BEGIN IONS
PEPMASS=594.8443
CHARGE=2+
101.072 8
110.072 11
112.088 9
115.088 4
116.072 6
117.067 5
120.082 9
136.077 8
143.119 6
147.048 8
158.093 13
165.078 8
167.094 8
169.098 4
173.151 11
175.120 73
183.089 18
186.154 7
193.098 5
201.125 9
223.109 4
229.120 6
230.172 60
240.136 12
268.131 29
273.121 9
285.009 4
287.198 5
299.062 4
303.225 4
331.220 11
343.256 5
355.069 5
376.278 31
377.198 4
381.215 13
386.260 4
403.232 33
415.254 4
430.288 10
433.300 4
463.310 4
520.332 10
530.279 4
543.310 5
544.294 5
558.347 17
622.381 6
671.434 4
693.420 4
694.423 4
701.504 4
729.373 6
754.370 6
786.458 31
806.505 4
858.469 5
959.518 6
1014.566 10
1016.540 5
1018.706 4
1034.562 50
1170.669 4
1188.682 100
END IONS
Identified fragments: 175.120 y1, 403.232 y3, 858.469 y7, 331.220 b1, 430.288 b2, 558.347 b3, 671.434 b4, 786.458 b5, 1014.566 b7, 158.093 y1-NH3, 273.121 y2-NH3, 303.225 a1, 1188.682 precursor, 101.072 Q immonium, 112.088 R-NH3 immonium, 230.172 intact tag
Candidate: [+229.1629]-TVQLDIDR
Confidence in the match: 99%
PTMs: a TMT 6/10/11-plex tag on the N-terminus | Elemental formula: C48[13C]4H90N13[15N]O17 | Calculated mass: 1187.6713 Da | Precursor error: +2.3 ppm | Intensity explained: 50% | From protein: Response regulator containing an atypical phosphorylation pocket (H16_A3132, Q0K714) | Observed mass: 1187.674 Da | Order not shown by the fragments: I6-D7

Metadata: The sample derives from Cupriavidus necator H16. Conditions of this sample: strain: H16; material: cells. Protein cleavage by trypsin. Data were collected on Q Exactive. Fragment peaks have been charge-reduced to 1+ wherever their charge could be determined.